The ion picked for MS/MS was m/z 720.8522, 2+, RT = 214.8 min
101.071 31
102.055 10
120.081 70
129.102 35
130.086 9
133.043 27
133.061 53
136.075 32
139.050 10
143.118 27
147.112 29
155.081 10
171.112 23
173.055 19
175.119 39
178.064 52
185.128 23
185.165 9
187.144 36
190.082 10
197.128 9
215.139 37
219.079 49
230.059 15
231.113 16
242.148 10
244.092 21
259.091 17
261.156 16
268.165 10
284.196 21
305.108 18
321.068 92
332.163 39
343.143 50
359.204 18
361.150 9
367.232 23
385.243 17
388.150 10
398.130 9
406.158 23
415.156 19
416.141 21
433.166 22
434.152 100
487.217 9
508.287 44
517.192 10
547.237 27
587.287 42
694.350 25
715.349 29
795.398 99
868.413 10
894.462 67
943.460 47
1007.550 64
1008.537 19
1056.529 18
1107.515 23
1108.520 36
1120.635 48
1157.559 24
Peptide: C(cam)C(cam)LLVTADGLYR
ID confidence: 99%
Next best: none close
Modifications: carbamidomethylation on C1 and carbamidomethylation on C2; Calculated mass: 1439.6901 Da; Error: -0.2 ppm; Bonds covered: 7 of 11; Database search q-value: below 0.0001; Protein match: Acetyl-coenzyme A synthetase (TRIADDRAFT_27464, B3S2N4); Position in protein: 194-205; Precursor neutral mass: 1439.690 Da
Fragment matches: a1+ 133.043, imm. Y 136.075, y1+ 175.119, internal ADG 244.092, b2+ 321.068, internal LVTA 385.243, a3+ 406.158, b3-H2O+ 416.141, b3+ 434.152, y4+ 508.287, b4+ 547.237, y6+ 694.350, y7+ 795.398, y8+ 894.462, y9+ 1007.550, y10+ 1120.635

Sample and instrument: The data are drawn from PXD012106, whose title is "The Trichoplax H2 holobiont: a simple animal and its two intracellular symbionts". The sample was sourced from Trichoplax sp. H2. Recorded for this sample: material: whole animals. Enzymatic digestion was performed using trypsin. Fragmentation was carried out by HCD, with Q Exactive as the instrument.